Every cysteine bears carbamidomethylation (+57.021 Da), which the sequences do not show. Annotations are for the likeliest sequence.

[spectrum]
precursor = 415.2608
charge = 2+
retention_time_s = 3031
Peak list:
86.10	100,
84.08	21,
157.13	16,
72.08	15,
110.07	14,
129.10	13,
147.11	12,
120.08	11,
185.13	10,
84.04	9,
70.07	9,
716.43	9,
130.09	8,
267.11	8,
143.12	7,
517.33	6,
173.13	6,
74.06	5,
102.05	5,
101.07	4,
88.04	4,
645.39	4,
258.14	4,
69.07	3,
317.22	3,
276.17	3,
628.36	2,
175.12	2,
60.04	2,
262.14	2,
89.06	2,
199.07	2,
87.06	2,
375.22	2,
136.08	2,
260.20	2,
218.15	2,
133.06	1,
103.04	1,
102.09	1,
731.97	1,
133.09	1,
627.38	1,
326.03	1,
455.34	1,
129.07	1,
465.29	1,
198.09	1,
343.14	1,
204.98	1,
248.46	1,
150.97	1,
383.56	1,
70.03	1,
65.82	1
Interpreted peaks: y1 +K = 147.11 | y2 +I = 260.20 | y3 +G = 317.22 | y5 +SL = 517.33 | y6 +Q = 645.39 | y7 +A = 716.43 | b2 +IA = 185.13 | y1-H2O = 129.10 | y1-NH3 = 130.09 | y6-H2O = 627.38 | y6-NH3 = 628.36 | a2 = 157.13 | SLG internal = 258.14 | immonium S = 60.04 | immonium Q-NH3 = 84.04 | immonium K-NH3 = 84.08 | immonium L/I = 86.10 | immonium Q = 101.07
Putative peptide: IAQSLGIK, 99%
Calculated monoisotopic mass: 828.5069 Da
Precursor error: +0.2 ppm
Share of listed intensity explained: 64%
Bonds covered: 6 of 7
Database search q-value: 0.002
Order not fixed by the main ion series: S4-L5

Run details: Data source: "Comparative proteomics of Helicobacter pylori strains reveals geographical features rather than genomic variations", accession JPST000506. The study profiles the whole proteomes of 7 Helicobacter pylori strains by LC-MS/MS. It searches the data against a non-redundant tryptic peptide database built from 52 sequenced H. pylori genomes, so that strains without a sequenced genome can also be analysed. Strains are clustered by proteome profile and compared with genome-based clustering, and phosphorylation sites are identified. Sample details: organism: Helicobacter pylori. Digest: trypsin.